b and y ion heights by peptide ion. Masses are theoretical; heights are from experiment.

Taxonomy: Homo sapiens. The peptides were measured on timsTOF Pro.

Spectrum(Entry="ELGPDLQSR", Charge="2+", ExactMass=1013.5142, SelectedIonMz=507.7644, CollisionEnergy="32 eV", mzs=np.array([772.395, 885.479, 618.321, 715.373, 503.294, 390.210]), intensities=np.array([1.000, 0.760, 0.584, 0.532, 0.416, 0.299]), label=["y7", "y8", "y5", "y6", "y4", "y3"])

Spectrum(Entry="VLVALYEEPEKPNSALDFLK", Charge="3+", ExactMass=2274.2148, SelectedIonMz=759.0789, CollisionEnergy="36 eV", mzs=np.array([982.504, 1032.038, 890.444, 946.986, 808.912, 679.869, 213.160, 312.228, 496.349, 260.197, 566.822, 744.391, 1004.541, 522.292, 788.455, 659.413, 793.445, 502.774, 407.265, 635.376, 1088.580, 1132.636, 706.413, 383.265, 907.488, 1616.817, 1358.731, 917.498]), intensities=np.array([1.000, 0.851, 0.642, 0.522, 0.436, 0.411, 0.360, 0.325, 0.309, 0.301, 0.274, 0.245, 0.245, 0.225, 0.225, 0.217, 0.166, 0.159, 0.149, 0.127, 0.114, 0.102, 0.088, 0.078, 0.053, 0.049, 0.020, 0.018]), label=["y17^2+", "y18^2+", "y15^2+", "y16^2+", "y14^2+", "y12^2+", "b2", "b3", "b5", "y2", "y10^2+", "y13^2+", "y9", "y4", "b7", "b6", "y7", "y9^2+", "y3", "y5", "y19^2+", "y10", "y6", "b4", "y8", "y14", "y12", "b8"])

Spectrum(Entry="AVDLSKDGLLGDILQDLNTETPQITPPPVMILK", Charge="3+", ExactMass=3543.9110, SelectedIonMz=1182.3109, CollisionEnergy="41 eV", mzs=np.array([1333.791, 1106.571, 782.444, 1056.047, 717.923, 1297.700, 667.399, 1012.567, 894.548, 995.596, 1326.192, 1219.126, 786.399]), intensities=np.array([1.000, 0.859, 0.836, 0.758, 0.750, 0.727, 0.555, 0.508, 0.453, 0.398, 0.391, 0.352, 0.180]), label=["y12", "b21^2+", "y14^2+", "b20^2+", "y13^2+", "b13", "y12^2+", "b10", "y8", "y9", "b25^2+", "b23^2+", "b8"])

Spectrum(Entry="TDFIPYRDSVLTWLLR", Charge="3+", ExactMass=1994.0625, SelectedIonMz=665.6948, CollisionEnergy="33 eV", mzs=np.array([759.925, 688.414, 711.399, 816.467, 364.150, 801.498, 1102.625, 947.515, 890.001, 987.599, 1194.579, 587.366]), intensities=np.array([1.000, 0.433, 0.415, 0.402, 0.348, 0.277, 0.228, 0.219, 0.174, 0.170, 0.134, 0.085]), label=["y12^2+", "y5", "y11^2+", "y13^2+", "b3", "y6", "y9", "y15^2+", "y14^2+", "y8", "b10", "y4"])

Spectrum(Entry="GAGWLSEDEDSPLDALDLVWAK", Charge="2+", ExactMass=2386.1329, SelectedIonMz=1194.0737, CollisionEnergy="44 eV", mzs=np.array([404.229, 1060.422, 1543.655, 816.352, 485.251, 945.395, 1240.694, 1147.454, 731.409, 915.530]), intensities=np.array([1.000, 0.464, 0.424, 0.417, 0.404, 0.377, 0.377, 0.338, 0.331, 0.166]), label=["y3", "b10", "b15", "b8", "b5", "b9", "y11", "b11", "y6", "y8"])

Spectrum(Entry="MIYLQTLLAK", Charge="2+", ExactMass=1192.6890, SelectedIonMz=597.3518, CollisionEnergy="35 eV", mzs=np.array([949.572, 331.234, 545.366, 408.195, 444.318, 786.508, 673.424, 1062.656, 521.279]), intensities=np.array([1.000, 0.815, 0.616, 0.603, 0.521, 0.521, 0.500, 0.356, 0.274]), label=["y8", "y3", "y5", "b3", "y4", "y7", "y6", "y9", "b4"])

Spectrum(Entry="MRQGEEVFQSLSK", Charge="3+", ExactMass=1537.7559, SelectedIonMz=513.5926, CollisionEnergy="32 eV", mzs=np.array([288.149, 234.145, 704.365, 473.229, 709.388, 562.320, 434.261, 731.314, 830.383, 602.271]), intensities=np.array([1.000, 0.618, 0.570, 0.523, 0.497, 0.436, 0.376, 0.362, 0.356, 0.221]), label=["b2", "y2", "y12^2+", "b4", "y6", "y5", "y4", "b6", "b7", "b5"])

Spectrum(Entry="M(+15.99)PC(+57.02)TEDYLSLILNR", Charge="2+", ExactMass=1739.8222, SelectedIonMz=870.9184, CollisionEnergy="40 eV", mzs=np.array([289.162, 405.126, 828.530, 1336.711, 506.174, 628.414, 991.594, 402.246, 715.446, 1106.620, 1235.663]), intensities=np.array([1.000, 0.795, 0.735, 0.735, 0.723, 0.711, 0.663, 0.603, 0.578, 0.434, 0.277]), label=["y2", "b3", "y7", "y11", "b4", "y5", "y8", "y3", "y6", "y9", "y10"])

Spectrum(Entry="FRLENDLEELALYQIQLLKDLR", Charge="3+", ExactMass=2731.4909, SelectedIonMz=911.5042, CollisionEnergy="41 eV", mzs=np.array([645.382, 998.636, 531.325, 573.775, 775.373, 665.836, 288.203, 403.230, 630.317, 701.924, 885.552, 722.378, 1223.155, 737.443, 803.909, 757.493, 1606.811, 1101.594, 867.938, 1402.842, 1146.543, 888.457, 1045.052, 1017.500, 1279.697, 1289.758, 644.409, 1330.664, 1443.748, 1126.694]), intensities=np.array([1.000, 0.817, 0.756, 0.744, 0.695, 0.604, 0.585, 0.561, 0.518, 0.494, 0.494, 0.488, 0.488, 0.457, 0.445, 0.433, 0.427, 0.408, 0.342, 0.342, 0.335, 0.329, 0.323, 0.299, 0.268, 0.195, 0.189, 0.165, 0.122, 0.116]), label=["y10^2+", "y8", "y4", "b9^2+", "b6", "b11^2+", "y2", "y3", "b10^2+", "y11^2+", "y7", "b12^2+", "b20^2+", "y12^2+", "b13^2+", "y6", "b13", "b18^2+", "b14^2+", "y11", "b9", "b7", "b17^2+", "b8", "b21^2+", "y10", "y5", "b11", "b12", "y9"])

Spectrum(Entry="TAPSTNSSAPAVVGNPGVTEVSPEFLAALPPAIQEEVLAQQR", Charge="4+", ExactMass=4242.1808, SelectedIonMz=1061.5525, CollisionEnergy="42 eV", mzs=np.array([739.902, 817.369, 502.273, 691.375, 303.178, 746.332, 867.481, 1154.121, 1502.293, 831.962, 357.177, 1084.527, 458.225, 431.236, 1478.796, 572.267, 914.421, 972.511, 1354.660, 615.357, 1213.654, 1100.569, 1318.700, 714.426, 985.458, 1381.743, 1368.234, 1183.595, 1110.605, 1203.655, 1508.734, 843.468, 1240.617, 796.444]), intensities=np.array([1.000, 0.655, 0.490, 0.472, 0.452, 0.328, 0.328, 0.314, 0.314, 0.290, 0.286, 0.279, 0.276, 0.262, 0.262, 0.259, 0.259, 0.259, 0.252, 0.248, 0.248, 0.224, 0.224, 0.221, 0.203, 0.193, 0.169, 0.155, 0.117, 0.114, 0.083, 0.069, 0.069, 0.031]), label=["y13^2+", "b9", "y4", "y12^2+", "y2", "b8", "y16^2+", "y21^2+", "y28^2+", "y15^2+", "b4", "b12", "b5", "y3", "y13", "b6", "b10", "y8", "b15", "y5", "y10", "y9", "y24^2+", "y6", "b11", "y12", "y25^2+", "b13", "y20^2+", "y22^2+", "b17", "y7", "b14", "y14^2+"])